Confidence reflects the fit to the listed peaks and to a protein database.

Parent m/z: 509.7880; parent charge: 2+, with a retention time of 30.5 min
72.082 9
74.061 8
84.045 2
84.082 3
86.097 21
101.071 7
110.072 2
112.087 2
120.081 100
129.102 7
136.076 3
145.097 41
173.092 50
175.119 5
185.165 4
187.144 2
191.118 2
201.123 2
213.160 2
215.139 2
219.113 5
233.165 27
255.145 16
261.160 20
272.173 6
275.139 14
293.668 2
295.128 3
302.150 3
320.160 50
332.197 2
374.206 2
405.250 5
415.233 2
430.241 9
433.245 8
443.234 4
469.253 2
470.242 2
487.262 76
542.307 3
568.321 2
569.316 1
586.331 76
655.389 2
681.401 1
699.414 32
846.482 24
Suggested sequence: TAFLVGGTPR
Conf.: 99%
Alternatives: nothing close
Modifications: none; Formula: C46H75N13O13; Theoretical neutral mass: 1017.5607 Da; Mass error: +0.7 ppm; Explained intensity: 91%; Bond coverage: 7 of 9; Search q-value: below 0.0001; Protein match: Oligopeptide transporter, OPT family (MXAN_3356, Q1D720); Order taken from the database: T1-A2, G7-T8
Fragment matches: F immonium = 120.081 | y5 = 487.262 | y6 = 586.331 | b2 = 173.092 | b3 = 320.160 | a2 = 145.097 | y7 = 699.414 | internal-FL-CO = 233.165 | y8 = 846.482 | L/I immonium = 86.097 | internal-FL = 261.160 | y2-NH3 = 255.145 | V immonium = 72.082 | y4 = 430.241 | a1 = 74.061 | b4 = 433.245 | y2 = 272.173 | y1 = 175.119 | a4 = 405.250 | internal-AF = 219.113 | internal-LV-CO = 185.165 | b3-H2O = 302.150 | y5-H2O = 469.253 | b4-H2O = 415.233 | internal-LV = 213.160 | internal-AFL = 332.197 | R-NH3 immonium = 112.087 | y6 2+ = 293.668 | y6-H2O = 568.321 | internal-AF-CO = 191.118 | y7-H2O = 681.401

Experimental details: Organism: Myxococcus xanthus DK 1622. The protease here was trypsin. MS/MS acquired on Q Exactive.